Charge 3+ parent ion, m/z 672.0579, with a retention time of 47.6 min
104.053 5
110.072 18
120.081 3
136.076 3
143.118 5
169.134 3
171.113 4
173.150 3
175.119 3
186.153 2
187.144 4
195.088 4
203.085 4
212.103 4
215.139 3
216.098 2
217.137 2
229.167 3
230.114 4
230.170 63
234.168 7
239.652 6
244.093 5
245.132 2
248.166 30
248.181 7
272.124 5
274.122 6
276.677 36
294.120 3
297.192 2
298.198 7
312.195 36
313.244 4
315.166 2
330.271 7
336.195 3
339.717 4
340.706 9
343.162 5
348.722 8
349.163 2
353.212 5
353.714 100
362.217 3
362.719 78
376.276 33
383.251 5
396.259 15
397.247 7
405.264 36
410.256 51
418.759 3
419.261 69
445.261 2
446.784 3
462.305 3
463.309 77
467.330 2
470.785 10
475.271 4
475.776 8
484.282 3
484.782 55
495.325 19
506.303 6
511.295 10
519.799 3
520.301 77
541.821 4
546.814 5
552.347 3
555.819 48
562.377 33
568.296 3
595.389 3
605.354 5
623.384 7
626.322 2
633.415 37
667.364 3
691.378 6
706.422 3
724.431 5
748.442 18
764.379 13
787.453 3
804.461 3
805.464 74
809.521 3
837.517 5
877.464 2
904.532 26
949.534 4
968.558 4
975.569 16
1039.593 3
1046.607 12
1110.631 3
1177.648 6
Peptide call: [TMT6plex]-KHGATIMAAVGDAVSK[TMT6plex] (confidence 0.95)
Mods: a TMT 6/10/11-plex tag on the N-terminus and a TMT 6/10/11-plex tag on K16
Formula: C82[13C]8H154N22[15N]2O25S
Calculated mass: 2013.1447 Da
Share of listed intensity explained: 84%
Cleavages seen: 14 of 15
Source protein: Hemoglobin subunit alpha-B (LOC109201896, A0A669CYL7)
Taxon: Oreochromis niloticus
Precursor neutral mass: 2013.152 Da
Marked peaks:
376.28 y1
463.31 y2
562.38 y3
633.42 y4
748.44 y5
805.46 y6
904.53 y7
975.57 y8
1046.61 y9
1177.65 y10
495.33 b2
248.17 b2++
552.35 b3
276.68 b3++
623.38 b4
312.20 b4++
724.43 b5
362.72 b5++
837.52 b6
419.26 b6++
968.56 b7
484.78 b7++
1039.59 b8
520.30 b8++
1110.63 b9
555.82 b9++
605.35 b10++
691.38 b12++
787.45 y6-H2O
239.65 b2-NH3++
706.42 b5-H2O
353.71 b5-H2O++
410.26 b6-H2O++
475.78 b7-H2O++
511.30 b8-H2O++
546.81 b9-H2O++
330.27 a1
467.33 a2
595.39 a4
809.52 a6
143.12 internal AV-CO
171.11 internal AV
187.14 internal TI-CO
195.09 internal HG
203.09 internal MA
212.10 internal GAT-H2O
215.14 internal TI
217.14 internal IM-CO
230.11 internal GAT
244.09 internal GDA
245.13 internal IM
272.12 internal VGD
274.12 internal MAA
343.16 internal AVGD
104.05 immonium M
110.07 immonium H
230.17 whole tag

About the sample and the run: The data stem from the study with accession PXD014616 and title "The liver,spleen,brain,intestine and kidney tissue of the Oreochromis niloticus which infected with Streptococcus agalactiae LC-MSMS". Sampled organism(s): Oreochromis niloticus niloticus. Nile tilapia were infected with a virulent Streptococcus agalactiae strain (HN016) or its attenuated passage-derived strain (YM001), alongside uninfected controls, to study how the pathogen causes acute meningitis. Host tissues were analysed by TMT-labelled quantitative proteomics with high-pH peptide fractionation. Sample details: fraction: 5. The proteins underwent trypsin digestion. Which instrument and fragmentation? Q Exactive and HCD.